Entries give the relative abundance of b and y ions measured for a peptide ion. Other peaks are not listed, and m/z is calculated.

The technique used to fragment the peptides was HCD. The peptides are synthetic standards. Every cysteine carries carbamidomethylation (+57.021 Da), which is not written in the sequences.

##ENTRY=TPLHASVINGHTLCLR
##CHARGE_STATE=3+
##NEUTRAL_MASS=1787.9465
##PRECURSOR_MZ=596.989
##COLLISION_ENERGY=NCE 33
peak_mz	height	ion
175.119	20	y1
199.108	34	b2
281.163	2	y4^2
288.203	8	y2
312.192	9	b3
400.216	16	y6^2
428.727	12	y7^2
448.234	16	y3
449.251	12	b4
485.748	11	y8^2
520.288	9	b5
542.290	16	y9^2
561.318	39	y4
564.301	6	b11^2
591.824	5	y10^2
607.320	8	b6
614.825	3	b12^2
635.340	22	y11^2
662.365	100	y5
670.859	43	y12^2
671.367	26	b13^2
706.388	14	b7
739.388	42	y13^2
795.930	10	y14^2
799.424	18	y6
856.446	34	y7
933.515	3	b9
970.489	45	y8
990.537	13	b10
1083.573	21	y9
1182.641	3	y10
1269.673	20	y11
1340.710	13	y12
1341.727	7	b13
//

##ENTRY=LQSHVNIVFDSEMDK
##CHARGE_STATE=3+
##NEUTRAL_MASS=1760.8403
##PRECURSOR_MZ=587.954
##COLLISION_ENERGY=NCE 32
peak_mz	height	ion
147.113	46	y1
242.150	23	b2
262.140	24	y2
329.182	7	b3
340.180	35	b6^2
393.180	21	y3
396.722	15	b7^2
466.241	1	b4
565.309	8	b5
609.255	22	y5
679.352	45	b6
724.282	52	y6
792.436	57	b7
871.350	100	y7
891.505	6	b8
970.419	18	y8
//

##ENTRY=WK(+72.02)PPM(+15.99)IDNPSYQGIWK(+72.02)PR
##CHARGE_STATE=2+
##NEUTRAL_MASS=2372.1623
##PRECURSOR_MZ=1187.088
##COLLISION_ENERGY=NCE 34
peak_mz	height	ion
175.119	35	y1
272.172	75	y2
387.203	28	b2
472.288	22	y3
658.367	19	y4
828.473	43	y6
956.531	15	y7
993.991	29	y16^2
1119.595	23	y8
1303.679	100	y10
1417.722	27	y11
1532.749	32	y12
//

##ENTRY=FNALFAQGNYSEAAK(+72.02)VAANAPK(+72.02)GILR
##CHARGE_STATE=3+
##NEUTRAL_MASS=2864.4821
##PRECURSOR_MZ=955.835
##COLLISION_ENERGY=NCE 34
peak_mz	height	ion
175.119	30	y1
262.119	31	b2
288.203	12	y2
333.156	42	b3
378.242	11	y6^2
446.240	11	b4
458.309	16	y4
593.308	6	b5
658.425	4	y5
664.345	6	b6
755.477	84	y6
792.404	4	b7
826.515	35	y7
940.557	48	y8
963.468	3	b9
963.473	3	b18^2
1011.595	58	y9
1082.632	100	y10
1126.532	4	b10
1181.700	43	y11
1381.816	12	y12
1452.853	6	y13
1484.680	8	b14
1739.965	3	y16
//

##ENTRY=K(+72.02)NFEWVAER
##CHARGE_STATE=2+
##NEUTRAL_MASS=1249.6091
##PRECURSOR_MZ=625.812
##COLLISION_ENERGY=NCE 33
peak_mz	height	ion
175.119	100	y1
304.162	22	y2
315.166	29	b2
375.199	59	y3
462.235	9	b3
474.267	13	y4
660.346	18	y5
789.389	7	y6
936.457	12	y7
//

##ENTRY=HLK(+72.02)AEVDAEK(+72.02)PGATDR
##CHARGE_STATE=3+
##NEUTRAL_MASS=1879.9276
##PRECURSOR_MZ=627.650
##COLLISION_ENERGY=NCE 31
peak_mz	height	ion
175.119	14	y1
251.150	4	b2
261.655	1	b4^2
290.146	1	y2
308.656	29	y6^2
326.177	2	b5^2
375.711	1	b6^2
391.194	2	y3
408.714	6	y7^2
451.266	3	b3
519.252	14	y5
522.303	3	b4
533.264	1	b9^2
616.305	100	y6
651.346	16	b5
750.414	6	b6
816.421	4	y7
865.441	10	b7
936.479	3	b8
945.464	5	y8
1016.501	1	y9
1065.521	13	b9
1131.528	1	y10
1265.637	4	b10
//

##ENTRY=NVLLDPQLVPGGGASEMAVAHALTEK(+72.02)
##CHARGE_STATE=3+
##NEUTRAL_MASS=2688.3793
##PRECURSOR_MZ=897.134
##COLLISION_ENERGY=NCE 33
peak_mz	height	ion
110.071	6	y1^2
214.119	70	b2
327.203	50	b3
440.287	5	b4
449.224	6	y3
555.314	5	b5
562.308	3	y4
633.345	8	y5
770.404	13	y6
772.375	6	y15^2
780.425	3	b7
800.885	7	y16^2
841.441	19	y7
849.412	81	y17^2
893.509	5	b8
898.946	17	y18^2
940.510	9	y8
1011.547	10	y9
1068.044	11	y21^2
1142.587	11	y10
1271.630	6	y11
1358.662	10	y12
1429.699	3	y13
1543.742	3	y15
1600.764	6	y16
1697.816	100	y17
1796.885	6	y18
//

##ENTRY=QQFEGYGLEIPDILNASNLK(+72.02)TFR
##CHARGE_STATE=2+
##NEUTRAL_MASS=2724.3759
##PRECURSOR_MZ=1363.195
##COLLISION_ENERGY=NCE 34
peak_mz	height	ion
175.119	26	y1
257.124	10	b2
404.193	10	b3
623.351	7	y4
850.478	8	y6
937.510	11	y7
1008.547	10	y8
1122.590	10	y9
1235.674	17	y10
1348.758	22	y11
1560.838	100	y13
1673.922	18	y14
//